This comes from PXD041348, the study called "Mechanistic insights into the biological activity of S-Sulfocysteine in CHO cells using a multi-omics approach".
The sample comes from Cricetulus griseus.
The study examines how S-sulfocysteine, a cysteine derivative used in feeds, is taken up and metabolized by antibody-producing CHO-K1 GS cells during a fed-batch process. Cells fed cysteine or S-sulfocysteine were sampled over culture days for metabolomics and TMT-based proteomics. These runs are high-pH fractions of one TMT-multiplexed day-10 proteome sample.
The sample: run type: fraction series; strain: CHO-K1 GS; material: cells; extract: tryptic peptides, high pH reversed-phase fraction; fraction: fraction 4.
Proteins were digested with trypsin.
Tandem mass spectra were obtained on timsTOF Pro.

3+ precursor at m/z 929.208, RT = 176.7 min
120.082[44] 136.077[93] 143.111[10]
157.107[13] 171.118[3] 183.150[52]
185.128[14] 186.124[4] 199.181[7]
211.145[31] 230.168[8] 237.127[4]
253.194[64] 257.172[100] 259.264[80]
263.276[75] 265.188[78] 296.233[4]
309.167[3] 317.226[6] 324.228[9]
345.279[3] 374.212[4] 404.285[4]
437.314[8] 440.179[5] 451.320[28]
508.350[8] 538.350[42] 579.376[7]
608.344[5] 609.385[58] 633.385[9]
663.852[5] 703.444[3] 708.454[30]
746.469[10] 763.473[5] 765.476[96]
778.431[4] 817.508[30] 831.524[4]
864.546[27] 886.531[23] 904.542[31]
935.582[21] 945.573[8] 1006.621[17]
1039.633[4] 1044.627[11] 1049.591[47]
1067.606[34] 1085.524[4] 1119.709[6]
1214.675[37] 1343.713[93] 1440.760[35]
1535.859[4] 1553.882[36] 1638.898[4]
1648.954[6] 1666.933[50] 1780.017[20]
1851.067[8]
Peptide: [TMTpro]-VTQLASYFEPLILAAVGVASK[TMTpro]
Estimated probability: 90%
Not ruled out: -
Mods: a TMTpro tag on the N-terminus and a TMTpro tag on K21; Calculated mass: 2784.6286 Da; Matched intensity: 64%; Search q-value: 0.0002; Neutral mass: 2784.602 Da; Order taken from the database: T2-Q3
Ions assigned: 765.476 -> y5 | 1343.713 -> b9 | 136.077 -> immonium Y | 609.385 -> y3 | 183.150 -> internal PL-28 | 1666.933 -> b12 | 1049.591 -> b7-18 | 120.082 -> immonium F | 538.350 -> y2 | 1214.675 -> b8 | 1440.760 -> b10 | 1067.606 -> b7 | 211.145 -> internal PL | 904.542 -> b6 | 708.454 -> y4 | 817.508 -> b5 | 451.320 -> y1 | 864.546 -> y6 | 886.531 -> b6-18 | 935.582 -> y7 | 1780.017 -> b13 | 1006.621 -> y8 | 185.128 -> internal LA | 746.469 -> b4 | 633.385 -> b3 | 324.228 -> internal PLI | 1851.067 -> b14 | 437.314 -> internal PLIL | 508.350 -> internal PLILA | 1119.709 -> y9 | 440.179 -> internal YFE | 1535.859 -> b11-18 | 404.285 -> b1